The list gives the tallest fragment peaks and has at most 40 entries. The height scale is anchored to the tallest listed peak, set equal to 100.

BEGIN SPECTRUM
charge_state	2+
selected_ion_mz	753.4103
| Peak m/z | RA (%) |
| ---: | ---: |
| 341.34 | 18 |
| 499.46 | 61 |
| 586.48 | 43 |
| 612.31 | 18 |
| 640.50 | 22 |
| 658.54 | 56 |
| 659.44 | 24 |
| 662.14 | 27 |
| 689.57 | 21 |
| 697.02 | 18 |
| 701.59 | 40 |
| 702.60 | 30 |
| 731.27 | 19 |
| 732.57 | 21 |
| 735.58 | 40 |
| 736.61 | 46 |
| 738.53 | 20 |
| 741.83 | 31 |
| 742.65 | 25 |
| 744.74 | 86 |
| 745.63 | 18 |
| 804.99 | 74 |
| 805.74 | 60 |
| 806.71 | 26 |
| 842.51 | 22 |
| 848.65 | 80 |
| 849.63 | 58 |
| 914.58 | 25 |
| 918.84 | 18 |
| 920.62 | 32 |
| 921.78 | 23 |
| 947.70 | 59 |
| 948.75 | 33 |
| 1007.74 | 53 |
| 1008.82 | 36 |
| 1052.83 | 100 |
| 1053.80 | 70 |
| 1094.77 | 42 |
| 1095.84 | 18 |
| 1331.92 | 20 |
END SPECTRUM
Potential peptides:
- GLIQFVFDSPVQR - 0.99
Modifications: none
Error: +1.5 ppm
Share of listed intensity explained: 49%
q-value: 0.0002
Assigned peaks:
y4 499.46
y5 586.48
y10++ 612.31
b6-H2O 640.50
b6 658.54
b6 iso1 659.44
y6 701.59
precursor-H2O++ 744.74
y7 848.65
b8 920.62
b8 iso1 921.78
y8 947.70
y8 iso1 948.75
b9 1007.74
b9 iso1 1008.82
y9 1094.77
y9 iso1 1095.84
b12 1331.92

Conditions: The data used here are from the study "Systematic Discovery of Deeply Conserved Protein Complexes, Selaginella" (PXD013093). The sample was obtained from Selaginella moellendorffii. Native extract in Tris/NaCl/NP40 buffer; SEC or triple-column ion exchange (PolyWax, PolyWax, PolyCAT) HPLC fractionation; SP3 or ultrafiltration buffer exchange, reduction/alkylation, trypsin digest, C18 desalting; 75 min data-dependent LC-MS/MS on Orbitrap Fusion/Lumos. The sample: run type: fraction series; material: green tissue; extract: native protein extract, size exclusion chromatography; fraction: SEC fraction 12. Peptides were produced with trypsin as the protease. Instrument | Orbitrap Fusion Lumos. Expect fragment mass errors of up to 0.5 m/z.